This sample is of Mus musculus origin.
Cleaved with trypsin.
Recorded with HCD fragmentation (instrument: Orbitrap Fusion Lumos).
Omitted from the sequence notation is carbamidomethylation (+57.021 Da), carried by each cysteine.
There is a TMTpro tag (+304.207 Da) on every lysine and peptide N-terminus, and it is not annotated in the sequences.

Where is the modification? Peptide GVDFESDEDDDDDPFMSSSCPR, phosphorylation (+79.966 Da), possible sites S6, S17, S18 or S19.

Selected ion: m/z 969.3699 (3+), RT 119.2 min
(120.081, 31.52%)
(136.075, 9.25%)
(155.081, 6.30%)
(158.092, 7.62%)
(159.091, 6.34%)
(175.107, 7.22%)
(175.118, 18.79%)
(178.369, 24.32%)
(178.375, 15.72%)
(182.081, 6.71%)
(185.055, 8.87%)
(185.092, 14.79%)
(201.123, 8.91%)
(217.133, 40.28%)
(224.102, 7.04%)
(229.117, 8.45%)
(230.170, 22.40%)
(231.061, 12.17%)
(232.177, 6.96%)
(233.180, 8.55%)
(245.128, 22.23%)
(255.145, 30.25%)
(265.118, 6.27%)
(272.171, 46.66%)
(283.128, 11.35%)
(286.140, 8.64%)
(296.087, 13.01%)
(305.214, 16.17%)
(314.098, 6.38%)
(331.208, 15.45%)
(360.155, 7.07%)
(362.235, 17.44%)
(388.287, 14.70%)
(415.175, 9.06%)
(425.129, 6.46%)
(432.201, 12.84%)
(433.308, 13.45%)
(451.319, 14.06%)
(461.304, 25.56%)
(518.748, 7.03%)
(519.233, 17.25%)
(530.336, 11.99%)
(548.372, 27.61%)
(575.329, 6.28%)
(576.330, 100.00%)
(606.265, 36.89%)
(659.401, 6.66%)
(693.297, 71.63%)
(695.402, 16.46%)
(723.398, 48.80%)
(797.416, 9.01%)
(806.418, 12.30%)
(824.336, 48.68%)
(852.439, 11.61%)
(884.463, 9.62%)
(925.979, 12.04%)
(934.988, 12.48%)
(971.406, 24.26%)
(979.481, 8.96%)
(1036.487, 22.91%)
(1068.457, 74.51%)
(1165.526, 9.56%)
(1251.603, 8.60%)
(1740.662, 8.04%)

Compatible with y6 at 693.297, y7 at 824.336 and y9 at 1068.457: S6. Not compatible: S17. The ions y6 at 693.297, y7 at 824.336 and y9 at 1068.457 fit S6 and not S18. S6 accounts for y6 at 693.297, y7 at 824.336 and y9 at 1068.457, which S19 cannot do. With the modification at S6, the peptide reads GVDFES(+79.97)DEDDDDDPFMSSSCPR.

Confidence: 99%
Peak identities:
  120.08 F immonium
  158.09 y1-NH3
  175.12 y1
  217.13 internal-PF-CO
  231.06 internal-DD
  245.13 internal-PF
  255.15 y2-NH3
  272.17 y2
  305.21 whole tag
  360.16 internal-DPF
  362.24 b1
  415.18 y3-NH3
  432.20 y3
  433.31 a2
  461.30 b2
  519.23 y4
  576.33 b3
  606.27 y5
  693.30 y6
  695.40 a4
  723.40 b4
  824.34 y7
  852.44 b5
  971.41 y8
  1036.49 b7-H3PO4
  1068.46 y9
  1165.53 b8-H3PO4
  1740.66 b13-H3PO4